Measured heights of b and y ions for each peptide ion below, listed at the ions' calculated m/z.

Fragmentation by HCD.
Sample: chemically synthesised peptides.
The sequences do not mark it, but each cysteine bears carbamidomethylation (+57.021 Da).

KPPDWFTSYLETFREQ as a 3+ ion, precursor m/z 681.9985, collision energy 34
1235.609=0.08 "b10";1172.558=0.03 "y9";1122.526=0.33 "b9"
1085.526=0.09 "y8";959.462=0.25 "b8";922.463=0.35 "y7"
872.430=0.05 "b7";809.379=1.00 "y6";771.382=0.06 "b6"
680.336=0.78 "y5";624.314=0.07 "b5";579.289=0.40 "y4"
432.220=0.13 "y3";226.155=0.05 "b2";147.076=0.03 "y1"

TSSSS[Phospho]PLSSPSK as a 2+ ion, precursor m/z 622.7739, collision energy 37
1056.461=0.11 "y10";715.398=1.00 "y7";618.346=0.22 "y6"
505.262=0.68 "y5";418.230=0.48 "y4";358.203=0.11 "y7²⁺"
331.198=0.94 "y3";234.145=0.23 "y2";189.087=0.42 "b2"
147.113=0.35 "y1"

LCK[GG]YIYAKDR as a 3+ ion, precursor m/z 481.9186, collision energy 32
928.489=0.47 "y7";792.407=0.08 "b5";765.425=0.41 "y6"
679.323=0.16 "b4";665.832=0.40 "y9²⁺";652.341=1.00 "y5"
635.318=0.04 "b9²⁺";585.817=0.27 "y8²⁺";516.260=0.06 "b3"
489.278=0.62 "y4";464.748=0.09 "y7²⁺";418.241=0.29 "y3"
383.216=0.06 "y6²⁺";340.165=0.01 "b4²⁺";326.674=0.20 "y5²⁺"
290.146=0.09 "y2";274.122=0.14 "b2";245.143=0.03 "y4²⁺"
209.624=0.02 "y3²⁺";175.119=0.22 "y1"

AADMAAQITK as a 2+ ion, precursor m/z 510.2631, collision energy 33
948.482=0.10 "y9";877.445=0.65 "y8";762.418=0.39 "y7"
631.377=1.00 "y6";560.340=0.60 "y5";531.223=0.02 "b6"
489.303=0.18 "y4";460.186=0.06 "b5";389.149=0.28 "b4"
381.713=0.03 "y7²⁺";361.245=0.31 "y3";258.108=0.89 "b3"
248.160=0.36 "y2";147.113=0.24 "y1";143.081=0.70 "b2"

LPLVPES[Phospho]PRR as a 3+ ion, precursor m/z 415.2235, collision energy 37
821.367=0.15 "y6";428.273=0.10 "y3";411.187=0.10 "y6²⁺"
324.228=0.04 "b3";214.640=0.36 "y3²⁺";211.144=1.00 "b2"
175.119=0.66 "y1"

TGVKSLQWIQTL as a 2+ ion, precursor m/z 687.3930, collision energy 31
1141.636=0.24 "b10";1116.641=0.02 "y9";1013.578=0.67 "b9"
901.514=0.37 "y7";900.494=1.00 "b8";714.414=0.82 "b7"
660.372=0.03 "y5";621.846=0.14 "b11²⁺";586.356=0.18 "b6"
571.322=0.09 "b10²⁺";507.293=0.14 "b9²⁺";474.292=0.04 "y4"
473.272=0.08 "b5";450.751=0.37 "b8²⁺";386.240=0.06 "b4"
361.208=0.35 "y3";357.711=0.06 "b7²⁺";258.145=0.06 "b3"
233.150=0.84 "y2";159.076=0.07 "b2";132.102=0.33 "y1"

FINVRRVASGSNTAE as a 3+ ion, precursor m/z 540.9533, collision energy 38
737.392=0.10 "y14²⁺";701.881=0.49 "b13²⁺";651.357=1.00 "b12²⁺"
630.372=0.03 "b5";594.336=0.43 "b11²⁺";550.820=0.15 "b10²⁺"
522.309=0.04 "b9²⁺";478.793=0.02 "b8²⁺";393.740=0.04 "b6²⁺"
375.203=0.08 "b3";261.160=0.06 "b2";219.098=0.20 "y2"
148.060=0.80 "y1"

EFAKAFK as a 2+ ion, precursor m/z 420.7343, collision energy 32
711.419=0.14 "y6";694.356=0.09 "b6";564.350=1.00 "y5"
547.287=0.05 "b5";493.313=0.46 "y4";365.218=0.98 "y3"
356.213=0.27 "y6²⁺";348.155=0.02 "b3";294.181=0.64 "y2"
282.679=0.19 "y5²⁺";277.118=0.12 "b2";247.160=0.06 "y4²⁺"
147.113=0.84 "y1"

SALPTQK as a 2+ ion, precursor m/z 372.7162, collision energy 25
657.393=0.05 "y6";586.356=0.40 "y5";473.272=1.00 "y4"
376.219=0.10 "y3";293.682=0.17 "y5²⁺";275.171=0.07 "y2"
272.160=0.09 "b3";237.140=0.11 "y4²⁺";159.076=0.36 "b2"
147.113=0.03 "y1"

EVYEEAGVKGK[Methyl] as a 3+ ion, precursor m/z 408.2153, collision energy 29
831.457=0.38 "y8";702.414=1.00 "y7";573.372=0.89 "y6"
547.298=0.05 "y10²⁺";502.335=0.67 "y5";497.764=0.85 "y9²⁺"
445.313=0.10 "y4";416.232=0.79 "y8²⁺";351.711=0.49 "y7²⁺"
346.245=0.52 "y3";287.190=0.43 "y6²⁺";251.671=0.18 "y5²⁺"
229.118=0.11 "b2";218.150=0.36 "y2";161.128=0.04 "y1"

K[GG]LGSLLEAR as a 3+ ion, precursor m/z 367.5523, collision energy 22
745.420=0.04 "y7";726.451=0.06 "b6";688.399=0.02 "y6"
613.367=0.65 "b5";601.367=0.07 "y5";500.283=0.27 "b4"
488.283=0.60 "y4";413.251=0.06 "b3";375.199=1.00 "y3"
356.229=0.05 "b2";301.187=0.03 "y5²⁺";246.156=0.26 "y2"
244.645=0.14 "y4²⁺";175.119=0.04 "y1"

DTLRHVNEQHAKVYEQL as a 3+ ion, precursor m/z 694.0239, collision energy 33
1093.538=0.50 "b9";965.480=0.23 "b8";910.956=0.59 "b15²⁺"
846.434=0.45 "b14²⁺";764.903=0.64 "b13²⁺";722.394=0.27 "b6"
715.368=0.95 "b12²⁺";651.335=1.00 "y5";623.326=0.45 "b5"
615.802=0.86 "b10²⁺";547.273=0.55 "b9²⁺";486.267=0.36 "b4"
483.244=0.45 "b8²⁺";418.722=0.59 "b7²⁺";312.167=0.18 "b5²⁺"
260.160=0.32 "y2";217.082=0.36 "b2";132.102=0.73 "y1"